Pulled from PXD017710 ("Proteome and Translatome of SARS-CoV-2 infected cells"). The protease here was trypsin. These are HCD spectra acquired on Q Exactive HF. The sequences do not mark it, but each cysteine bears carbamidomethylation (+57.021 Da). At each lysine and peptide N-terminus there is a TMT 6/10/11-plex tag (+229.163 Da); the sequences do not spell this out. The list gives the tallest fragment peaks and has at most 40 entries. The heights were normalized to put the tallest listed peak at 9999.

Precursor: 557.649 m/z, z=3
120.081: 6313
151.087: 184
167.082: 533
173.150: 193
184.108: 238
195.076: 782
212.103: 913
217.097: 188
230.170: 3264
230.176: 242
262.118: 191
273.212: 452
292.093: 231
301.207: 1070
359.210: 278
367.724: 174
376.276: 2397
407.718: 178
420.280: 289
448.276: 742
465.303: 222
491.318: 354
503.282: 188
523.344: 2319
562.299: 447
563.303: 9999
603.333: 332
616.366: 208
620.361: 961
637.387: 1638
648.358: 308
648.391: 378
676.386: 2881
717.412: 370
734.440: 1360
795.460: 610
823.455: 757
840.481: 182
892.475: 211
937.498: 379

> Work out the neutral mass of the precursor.
1669.925 Da. Working: subtract the proton mass 1.00728 from the m/z, then multiply by 3.

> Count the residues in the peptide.
It contains 10 residues.

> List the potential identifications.
AFDLFNPNFK (0.99)

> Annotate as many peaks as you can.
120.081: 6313 imm F
151.087: 184 ?
167.082: 533 ?
173.150: 193 ?
184.108: 238 internal NP-CO
195.076: 782 ?
212.103: 913 internal NP
217.097: 188 ?
230.170: 3264 intact tag
230.176: 242 ?
262.118: 191 internal FN
273.212: 452 a1
292.093: 231 ?
301.207: 1070 b1
359.210: 278 y4-NH3++
367.724: 174 y4++
376.276: 2397 y1
407.718: 178 ?
420.280: 289 a2
448.276: 742 b2
465.303: 222 ?
491.318: 354 ?
503.282: 188 ?
523.344: 2319 y2
562.299: 447 ?
563.303: 9999 b3
603.333: 332 y8-H2O++
616.366: 208 ?
620.361: 961 y3-NH3
637.387: 1638 y3
648.358: 308 ?
648.391: 378 a4
676.386: 2881 b4
717.412: 370 y4-NH3
734.440: 1360 y4
795.460: 610 a5
823.455: 757 b5
840.481: 182 ?
892.475: 211 ?
937.498: 379 b6